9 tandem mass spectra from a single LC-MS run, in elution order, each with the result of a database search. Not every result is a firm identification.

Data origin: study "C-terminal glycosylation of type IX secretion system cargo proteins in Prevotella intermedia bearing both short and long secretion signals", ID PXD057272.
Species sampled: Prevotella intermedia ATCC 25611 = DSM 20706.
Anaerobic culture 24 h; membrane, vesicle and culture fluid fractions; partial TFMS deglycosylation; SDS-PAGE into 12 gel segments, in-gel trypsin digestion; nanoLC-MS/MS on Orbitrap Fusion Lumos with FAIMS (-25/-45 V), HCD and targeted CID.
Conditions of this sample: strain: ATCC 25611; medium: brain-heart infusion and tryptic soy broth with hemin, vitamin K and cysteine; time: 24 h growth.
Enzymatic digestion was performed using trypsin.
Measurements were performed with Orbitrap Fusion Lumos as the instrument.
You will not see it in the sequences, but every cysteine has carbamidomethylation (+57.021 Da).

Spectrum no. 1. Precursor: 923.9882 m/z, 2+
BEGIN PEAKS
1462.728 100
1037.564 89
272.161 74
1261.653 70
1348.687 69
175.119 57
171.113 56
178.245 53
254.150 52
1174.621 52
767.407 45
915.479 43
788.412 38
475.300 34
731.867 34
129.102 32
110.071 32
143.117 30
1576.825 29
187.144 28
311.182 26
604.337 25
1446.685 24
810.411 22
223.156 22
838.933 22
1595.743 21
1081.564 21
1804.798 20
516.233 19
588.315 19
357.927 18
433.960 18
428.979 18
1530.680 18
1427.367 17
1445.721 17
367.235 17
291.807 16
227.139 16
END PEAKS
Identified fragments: no ion series assigned
Possible identities: not identified

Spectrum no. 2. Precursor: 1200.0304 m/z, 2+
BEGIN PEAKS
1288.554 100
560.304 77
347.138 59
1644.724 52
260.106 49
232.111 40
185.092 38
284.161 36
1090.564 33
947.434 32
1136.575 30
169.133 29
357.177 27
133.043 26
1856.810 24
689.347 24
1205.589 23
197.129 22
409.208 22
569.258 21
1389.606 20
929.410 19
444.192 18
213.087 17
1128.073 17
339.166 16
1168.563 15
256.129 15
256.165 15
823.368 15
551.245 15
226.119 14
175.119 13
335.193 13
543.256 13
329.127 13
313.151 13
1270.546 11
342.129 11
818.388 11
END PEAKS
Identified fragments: no ion series assigned
Possible identities: unknown

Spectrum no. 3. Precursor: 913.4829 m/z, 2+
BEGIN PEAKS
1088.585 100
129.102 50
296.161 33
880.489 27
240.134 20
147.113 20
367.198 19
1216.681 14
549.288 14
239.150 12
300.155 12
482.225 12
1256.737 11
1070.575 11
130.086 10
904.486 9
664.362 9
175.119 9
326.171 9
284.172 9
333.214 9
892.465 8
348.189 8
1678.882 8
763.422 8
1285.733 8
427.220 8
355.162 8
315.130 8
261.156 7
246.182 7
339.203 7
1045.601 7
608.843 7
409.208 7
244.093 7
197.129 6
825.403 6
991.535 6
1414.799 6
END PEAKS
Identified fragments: [(147.113, "y1 +K"), (246.182, "y2 +V"), (333.214, "y3 +S"), (549.288, "y5 +SE"), (763.422, "y7 +TI"), (892.465, "y8 +E"), (991.535, "y9 +V"), (1088.585, "y10 +P"), (1216.681, "y11 +K"), (608.843, "y11^2"), (664.362, "y12^2 +Q[Ammonia-loss]"), (129.102, "y1-18"), (130.086, "y1-17"), (1070.575, "y10-18"), (296.161, "b3-18"), (367.198, "b4-18"), (482.225, "b5-17"), (904.486, "precursor-18^2"), (197.129, "int(PV)"), (240.134, "int(Q[Ammonia-loss]K)"), (326.171, "int(PVE)"), (427.220, "int(PVET)")]
Possible identities:
1. EALANQ[Ammonia-loss]KPVETISESVK: 45%
2. EALAN[Ammonia-loss]QKPVETISESVK: 30%
The peaks do not settle the modification site.

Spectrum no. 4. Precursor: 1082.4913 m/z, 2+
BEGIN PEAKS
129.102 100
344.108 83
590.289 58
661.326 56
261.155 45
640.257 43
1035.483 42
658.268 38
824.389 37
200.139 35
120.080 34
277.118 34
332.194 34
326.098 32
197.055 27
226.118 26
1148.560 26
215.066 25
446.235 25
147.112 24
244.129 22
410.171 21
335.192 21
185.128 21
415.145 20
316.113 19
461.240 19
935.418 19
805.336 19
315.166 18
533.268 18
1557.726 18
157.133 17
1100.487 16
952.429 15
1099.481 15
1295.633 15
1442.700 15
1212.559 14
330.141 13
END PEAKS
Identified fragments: [(147.112, "y1 +K"), (261.155, "y2 +N"), (332.194, "y3 +A"), (446.235, "y4 +N"), (533.268, "y5 +S"), (590.289, "y6 +G"), (661.326, "y7 +A"), (824.389, "y8 +Y"), (1099.481, "y10 +M[Oxidation]Q"), (1212.559, "y11 +L"), (215.066, "b2 +[Acetyl]-DG"), (344.108, "b3 +E"), (415.145, "b4 +A"), (658.268, "b6 +KD"), (805.336, "b7 +F"), (129.102, "y1-18"), (244.129, "y2-17"), (315.166, "y3-17"), (935.418, "y9-17"), (1035.483, "y10-64"), (1295.633, "y12-64"), (1442.700, "y13-64"), (1557.726, "y14-64"), (197.055, "b2-18"), (326.098, "b3-18"), (640.257, "b6-18"), (316.113, "a3"), (200.139, "int(AK)"), (330.141, "int(AGSN)"), (410.171, "int(DFF)"), (120.080, "imm. F"), (1100.487, "y10 13C")]
Possible identities:
1. [Acetyl]-DGEAKDFFLM[Oxidation]QYAGSNANK: 90%

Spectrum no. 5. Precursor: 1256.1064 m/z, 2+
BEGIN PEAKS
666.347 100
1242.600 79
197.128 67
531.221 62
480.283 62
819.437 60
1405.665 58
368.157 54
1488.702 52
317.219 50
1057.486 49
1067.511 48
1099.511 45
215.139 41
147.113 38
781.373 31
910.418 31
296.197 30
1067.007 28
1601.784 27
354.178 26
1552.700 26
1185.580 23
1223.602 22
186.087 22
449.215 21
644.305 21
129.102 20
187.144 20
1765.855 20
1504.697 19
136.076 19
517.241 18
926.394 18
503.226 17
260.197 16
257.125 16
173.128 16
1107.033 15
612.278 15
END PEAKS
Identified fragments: [(147.113, "y1 +K"), (260.197, "y2 +I"), (317.219, "y3 +G"), (480.283, "y4 +Y"), (666.347, "y6 +GE"), (781.373, "y7 +D"), (910.418, "y8 +E"), (1057.486, "y9 +F"), (1185.580, "y10 +K"), (1242.600, "y11 +G"), (1405.665, "y12 +Y"), (1552.700, "y13 +M[Oxidation]"), (1099.511, "y19^2"), (215.139, "b2 +IT"), (129.102, "y1-18"), (1488.702, "y13-64"), (1601.784, "y14-64"), (1067.511, "y19-64^2"), (197.128, "b2-18"), (296.197, "b3-18"), (187.144, "a2"), (186.087, "int(GQ)"), (257.125, "int(AGQ)"), (136.076, "imm. Y")]
Possible identities:
1. ITVP[Oxidation]AGQYIM[Oxidation]YGKFEDGEYGIK: 70%

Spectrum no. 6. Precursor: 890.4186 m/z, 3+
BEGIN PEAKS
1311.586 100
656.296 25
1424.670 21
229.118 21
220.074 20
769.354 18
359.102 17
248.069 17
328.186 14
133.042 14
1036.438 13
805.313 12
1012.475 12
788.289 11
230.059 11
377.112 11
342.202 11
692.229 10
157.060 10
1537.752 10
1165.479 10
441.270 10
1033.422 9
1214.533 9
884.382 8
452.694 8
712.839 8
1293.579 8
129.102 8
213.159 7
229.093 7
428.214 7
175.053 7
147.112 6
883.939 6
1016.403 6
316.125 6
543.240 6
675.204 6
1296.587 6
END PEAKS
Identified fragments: no ion series assigned
Possible identities: unknown

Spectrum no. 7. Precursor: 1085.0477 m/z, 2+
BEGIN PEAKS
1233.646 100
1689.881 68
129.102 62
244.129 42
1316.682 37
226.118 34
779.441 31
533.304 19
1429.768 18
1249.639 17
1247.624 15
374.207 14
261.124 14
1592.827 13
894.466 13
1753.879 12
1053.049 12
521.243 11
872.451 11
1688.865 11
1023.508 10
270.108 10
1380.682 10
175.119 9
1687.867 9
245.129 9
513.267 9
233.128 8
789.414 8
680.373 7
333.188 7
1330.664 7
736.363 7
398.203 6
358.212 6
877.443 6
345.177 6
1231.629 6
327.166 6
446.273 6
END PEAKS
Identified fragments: [(175.119, "y1 +R"), (333.188, "y3 +TG"), (446.273, "y4 +I"), (533.304, "y5 +S"), (680.373, "y6 +F"), (779.441, "y7 +V"), (894.466, "y8 +D"), (1023.508, "y9 +E"), (1233.646, "y11 +PI"), (1380.682, "y12 +M[Oxidation]"), (1753.879, "y15 +P[Oxidation]FL"), (877.443, "y15^2"), (789.414, "b7"), (1316.682, "y12-64"), (1429.768, "y13-64"), (1689.881, "y15-64"), (270.108, "b3-18"), (398.203, "b4-18"), (872.451, "b8-64"), (736.363, "b13-18^2"), (1053.049, "precursor-64^2"), (327.166, "int(TDK-18)"), (345.177, "int(TDK)"), (374.207, "int(P[Oxidation]FL)"), (521.243, "int(P[Oxidation]FLM[Oxidation])")]
Possible identities:
1. ATDKP[Oxidation]FLM[Oxidation]PIEDVFSITGR: 55%

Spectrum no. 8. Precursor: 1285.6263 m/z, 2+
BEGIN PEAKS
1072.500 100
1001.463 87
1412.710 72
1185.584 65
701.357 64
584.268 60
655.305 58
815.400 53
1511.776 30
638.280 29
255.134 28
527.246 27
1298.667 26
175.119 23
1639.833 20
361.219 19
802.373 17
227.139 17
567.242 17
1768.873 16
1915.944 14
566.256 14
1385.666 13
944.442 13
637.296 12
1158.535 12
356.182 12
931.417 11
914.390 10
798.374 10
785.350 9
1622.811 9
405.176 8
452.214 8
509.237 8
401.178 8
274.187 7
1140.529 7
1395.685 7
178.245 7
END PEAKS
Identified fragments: [(175.119, "y1 +R"), (274.187, "y2 +V"), (361.219, "y3 +S"), (701.357, "y6 +PNE"), (815.400, "y7 +N"), (944.442, "y8 +E"), (1001.463, "y9 +G"), (1072.500, "y10 +A"), (1185.584, "y11 +L"), (1298.667, "y12 +L"), (1412.710, "y13 +N"), (1511.776, "y14 +V"), (1639.833, "y15 +Q"), (1768.873, "y16 +E"), (1915.944, "y17 +F"), (255.134, "b2 +[Delta:H(2)C(2)]-VE"), (356.182, "b3 +T"), (527.246, "b5 +NG"), (584.268, "b6 +G"), (655.305, "b7 +A"), (802.373, "b8 +F"), (931.417, "b9 +E"), (1158.535, "b11 +QV"), (1385.666, "b13 +NL"), (798.374, "y7-17"), (1395.685, "y13-17"), (1622.811, "y15-17"), (452.214, "b4-18"), (509.237, "b5-18"), (566.256, "b6-18"), (567.242, "b6-17"), (637.296, "b7-18"), (638.280, "b7-17"), (785.350, "b8-17"), (914.390, "b9-17"), (1140.529, "b11-18"), (227.139, "a2"), (405.176, "int(FEQ)")]
Possible identities:
1. [Delta:H(2)C(2)]-VETNGGAFEQVNLLAGENPNESVR: 85%

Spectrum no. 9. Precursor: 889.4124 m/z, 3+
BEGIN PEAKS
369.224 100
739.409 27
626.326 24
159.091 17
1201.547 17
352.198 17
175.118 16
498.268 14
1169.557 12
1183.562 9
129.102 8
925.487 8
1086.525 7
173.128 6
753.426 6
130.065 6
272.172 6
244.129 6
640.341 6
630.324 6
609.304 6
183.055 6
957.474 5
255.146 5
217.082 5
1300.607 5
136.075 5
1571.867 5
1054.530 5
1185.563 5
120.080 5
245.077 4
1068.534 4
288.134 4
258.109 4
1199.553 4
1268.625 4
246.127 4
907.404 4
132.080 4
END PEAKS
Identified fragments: [(175.118, "y1 +R"), (272.172, "y2 +P"), (369.224, "y3 +P"), (498.268, "y4 +E"), (626.326, "y5 +Q"), (739.409, "y6 +I"), (925.487, "y7 +W"), (1054.530, "y8 +E"), (1169.557, "y9 +D"), (1268.625, "y10 +V"), (288.134, "b2 +WT"), (630.324, "b5 +DKV"), (255.146, "y2-17"), (352.198, "y3-17"), (609.304, "y5-17"), (217.082, "int(TD)"), (244.129, "int(DK)"), (245.077, "int(DE)"), (258.109, "int(QE)"), (159.091, "imm. W")]
Possible identities:
1. WTDKVM[Dioxidation]ELM[Oxidation]DTVDEWIQEPPR: 35%
2. WTDKVMELM[Oxidation]DTVDEW[Dioxidation]IQEPPR: 30%
3. WTDKVM[Oxidation]ELMDTVDEW[Dioxidation]IQEPPR: 20%
The peaks do not settle the modification site.